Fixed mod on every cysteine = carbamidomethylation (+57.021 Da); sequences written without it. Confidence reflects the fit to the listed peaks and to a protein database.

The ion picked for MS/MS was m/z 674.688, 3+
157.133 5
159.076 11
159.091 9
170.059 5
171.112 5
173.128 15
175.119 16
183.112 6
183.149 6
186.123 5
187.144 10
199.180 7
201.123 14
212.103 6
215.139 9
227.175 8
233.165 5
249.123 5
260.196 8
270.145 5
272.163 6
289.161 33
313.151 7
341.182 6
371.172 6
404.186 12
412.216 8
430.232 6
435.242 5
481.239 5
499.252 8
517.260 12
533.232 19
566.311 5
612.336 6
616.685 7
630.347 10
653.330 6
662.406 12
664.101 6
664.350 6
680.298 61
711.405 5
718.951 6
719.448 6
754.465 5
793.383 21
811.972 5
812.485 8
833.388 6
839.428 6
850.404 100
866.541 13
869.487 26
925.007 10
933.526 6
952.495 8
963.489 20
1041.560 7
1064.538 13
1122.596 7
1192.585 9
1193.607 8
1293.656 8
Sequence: LSSASAIVTGATLGIFEDNR [firm, 99%]
Elemental formula: C87H144N24O31; Calculated mass: 2021.0429 Da; Bond coverage: 13 of 19; Residues whose order the peaks leave open: L1-S2, S3-A6, V8-T9, G10-A11
Assigned peaks: 159.076 SA internal, 171.112 LG internal, 173.128 a2, 175.119 y1, 183.112 b2-H2O, 187.144 TL-CO internal, 201.123 b2, 215.139 TL internal, 270.145 b3-H2O, 289.161 y2, 341.182 b4-H2O, 404.186 y3, 499.252 b6-H2O, 517.260 b6, 533.232 y4, 612.336 b7-H2O, 630.347 b7, 680.298 y5, 711.405 b8-H2O, 793.383 y6, 850.404 y7, 963.489 y8, 1041.560 b12-H2O, 1064.538 y9, 1192.585 y11

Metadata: The analysed material came from Nicotiana benthamiana. The protein sample was treated with trypsin for digestion. Instrument: Q Exactive, HCD.